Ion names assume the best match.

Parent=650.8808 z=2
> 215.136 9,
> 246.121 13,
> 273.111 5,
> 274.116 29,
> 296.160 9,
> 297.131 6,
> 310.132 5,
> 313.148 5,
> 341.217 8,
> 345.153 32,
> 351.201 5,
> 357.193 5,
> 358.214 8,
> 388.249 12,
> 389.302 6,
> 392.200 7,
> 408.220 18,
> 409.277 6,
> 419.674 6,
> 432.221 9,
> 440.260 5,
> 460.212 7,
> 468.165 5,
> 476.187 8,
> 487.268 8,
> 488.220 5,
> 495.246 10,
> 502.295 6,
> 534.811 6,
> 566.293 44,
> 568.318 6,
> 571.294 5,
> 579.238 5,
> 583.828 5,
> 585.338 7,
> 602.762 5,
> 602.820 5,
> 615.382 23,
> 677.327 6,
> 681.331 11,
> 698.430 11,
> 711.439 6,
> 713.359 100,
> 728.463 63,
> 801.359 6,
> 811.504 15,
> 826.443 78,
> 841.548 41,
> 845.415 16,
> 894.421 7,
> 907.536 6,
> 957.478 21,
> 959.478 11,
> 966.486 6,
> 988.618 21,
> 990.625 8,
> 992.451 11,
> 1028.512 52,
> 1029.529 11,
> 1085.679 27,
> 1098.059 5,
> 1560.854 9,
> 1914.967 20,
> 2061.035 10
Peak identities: y3 +LQK 388.249, y5 +NI 615.382, y6 +L 728.463, y7 +I 841.548, y8 +F 988.618, y9 +P 1085.679, b3 +TNP 313.148, b4 +F 460.212, y6-NH3 711.439, a4 432.221, internal ILN 341.217, internal PFI 358.214, internal PFILN 585.338
Rank 1: TNPFILNILQK
ID confidence: confident, 99%
Molecular formula: C61H101N15O16
Precursor mass error: -6.2 ppm
From protein: Leucine-rich repeat-containing protein 34 (Lrrc34, Q9DAM1)
Protein positions: 19-29
Protein's organism: Mus musculus
Measured neutral mass: 1299.747 Da
Order taken from the database: T1-N2, N7-I8, L9-K11

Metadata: The sample analysed here came from Mus musculus. Recorded for this sample: material: sperm from caudal epididymis; time: 8 weeks old; multiplexed genotypes: Tmem232 knockout and wild type. The digest was prepared with trypsin. Run on timsTOF Pro. Note that fragments of known charge are reported as if singly charged.